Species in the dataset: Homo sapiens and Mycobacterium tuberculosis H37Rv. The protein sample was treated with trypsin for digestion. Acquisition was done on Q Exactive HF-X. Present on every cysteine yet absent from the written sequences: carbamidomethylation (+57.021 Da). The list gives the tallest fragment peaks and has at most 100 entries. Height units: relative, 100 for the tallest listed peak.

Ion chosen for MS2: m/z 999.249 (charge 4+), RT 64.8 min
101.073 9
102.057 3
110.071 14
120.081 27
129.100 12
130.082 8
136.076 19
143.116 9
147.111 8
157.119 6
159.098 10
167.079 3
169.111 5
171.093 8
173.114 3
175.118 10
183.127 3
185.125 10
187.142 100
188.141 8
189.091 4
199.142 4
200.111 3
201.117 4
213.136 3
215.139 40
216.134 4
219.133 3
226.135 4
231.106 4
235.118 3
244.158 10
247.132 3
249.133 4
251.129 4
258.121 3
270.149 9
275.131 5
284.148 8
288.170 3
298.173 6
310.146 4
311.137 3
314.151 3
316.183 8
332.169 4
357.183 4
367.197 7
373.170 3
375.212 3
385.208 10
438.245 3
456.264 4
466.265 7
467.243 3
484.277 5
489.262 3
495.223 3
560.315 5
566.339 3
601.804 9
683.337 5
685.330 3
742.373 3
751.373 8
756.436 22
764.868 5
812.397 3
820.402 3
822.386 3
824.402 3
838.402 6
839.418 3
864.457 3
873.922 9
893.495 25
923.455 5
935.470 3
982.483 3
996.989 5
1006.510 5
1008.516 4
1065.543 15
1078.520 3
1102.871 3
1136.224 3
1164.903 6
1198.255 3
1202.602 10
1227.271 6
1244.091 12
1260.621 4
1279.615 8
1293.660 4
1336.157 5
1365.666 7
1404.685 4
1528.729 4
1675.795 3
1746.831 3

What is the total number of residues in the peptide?
It contains 35 residues.

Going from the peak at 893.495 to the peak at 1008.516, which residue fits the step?
The step is 115.021; aspartate (D) has residue mass 115.027 and matches it.

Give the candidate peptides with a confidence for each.
- TLTSVSVFVDHHLAPSFYFVAFYYHGDHPVANSLR | very high, 99%

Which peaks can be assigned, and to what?
* 187.142 = a2
* 215.139 = b2
* 120.081 = imm F
* 893.495 = y8
* 756.436 = y7
* 136.076 = imm Y
* 1065.543 = y10
* 110.071 = imm H
* 1244.091 = y21^2+
* 175.118 = y1
* 385.208 = b4-18
* 1202.602 = y11
* 873.922 = y15^2+
* 601.804 = y11^2+
* 1279.615 = y22^2+
* 1365.666 = y12
* 838.402 = y14^2+
* 298.173 = b3-18
* 1164.903 = y30^3+
* 560.315 = y5
* 1336.157 = y23^2+
* 923.455 = y16^2+
* 683.337 = y12^2+
* 764.868 = y13^2+
* 484.277 = b5-18
* 996.989 = y17^2+
* 1008.516 = y9
* 1528.729 = y13
* 1260.621 = y33^3+
* 1404.685 = y24^2+
* 1746.831 = y15
* 982.483 = y25^3+
* 1675.795 = y14
* 1102.871 = y28^3+
* 1078.520 = y18^2+
* 438.245 = y8-18^2+
* 235.118 = HP internal
* 495.223 = PSFY internal
* 311.137 = FY internal

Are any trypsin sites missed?
Count: 0.

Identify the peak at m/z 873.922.
The ion y15^2+ accounts for m/z 873.922: the last 15 residues (AFYYHGDHPVANSLR), charge 2+.

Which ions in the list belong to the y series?
y1, y5, y7, y8, y9, y10, y11, y12, y13, y14, y15, y16, y17, y18, y21, y22, y23, y24, y25, y28, y30 and y33.

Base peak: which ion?
The identity of the m/z 187.142 peak is a2: the first 2 residues (TL), charge 1+, minus CO.